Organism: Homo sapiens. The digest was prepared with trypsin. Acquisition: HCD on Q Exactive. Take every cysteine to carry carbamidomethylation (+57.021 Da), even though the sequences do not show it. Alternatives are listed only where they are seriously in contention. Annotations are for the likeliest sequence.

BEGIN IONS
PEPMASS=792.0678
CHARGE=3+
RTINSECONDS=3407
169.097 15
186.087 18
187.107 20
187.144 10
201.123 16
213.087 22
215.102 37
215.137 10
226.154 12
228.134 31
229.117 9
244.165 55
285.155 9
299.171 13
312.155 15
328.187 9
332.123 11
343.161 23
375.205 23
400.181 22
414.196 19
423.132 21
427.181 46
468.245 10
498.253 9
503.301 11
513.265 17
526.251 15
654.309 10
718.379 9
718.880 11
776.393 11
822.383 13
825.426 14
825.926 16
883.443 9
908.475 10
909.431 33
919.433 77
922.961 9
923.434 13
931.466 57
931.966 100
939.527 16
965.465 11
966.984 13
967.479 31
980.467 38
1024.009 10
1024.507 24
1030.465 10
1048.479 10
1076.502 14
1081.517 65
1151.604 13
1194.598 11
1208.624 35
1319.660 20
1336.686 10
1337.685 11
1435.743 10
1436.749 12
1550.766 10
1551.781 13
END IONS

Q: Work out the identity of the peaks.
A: 244.165 y2 | 375.205 y3 | 503.301 y4 | 939.527 y7 | 1151.604 y9 | 1208.624 y10 | 1336.686 y11 | 1435.743 y12 | 718.379 y12^2+ | 1550.766 y13 | 825.426 y14^2+ | 931.466 y16^2+ | 966.984 y17^2+ | 1024.009 y18^2+ | 215.102 b2 | 328.187 b3 | 513.265 b5 | 226.154 y2-18 | 1319.660 y11-17 | 922.961 y16-17^2+ | 187.107 a2 | 285.155 VQG internal | 299.171 INA internal | 312.155 PDV internal | 343.161 DIN internal | 400.181 DVQG internal | 414.196 DINA internal | 427.181 PDVD internal | 526.251 PDVDV internal | 654.309 PDVDVQ internal | 718.880 y12^2+ M+1 | 825.926 y14^2+ M+1 | 931.966 y16^2+ M+1 | 1337.685 y11 M+1 | 1436.749 y12 M+1 | 1551.781 y13 M+1

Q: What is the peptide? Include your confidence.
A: VDINAPDVDVQGPDWHLKMPK
Confidence: 99%
Next best: none in contention

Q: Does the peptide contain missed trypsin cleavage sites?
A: 1 missed: after K18.

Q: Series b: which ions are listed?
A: b2, b3 and b5.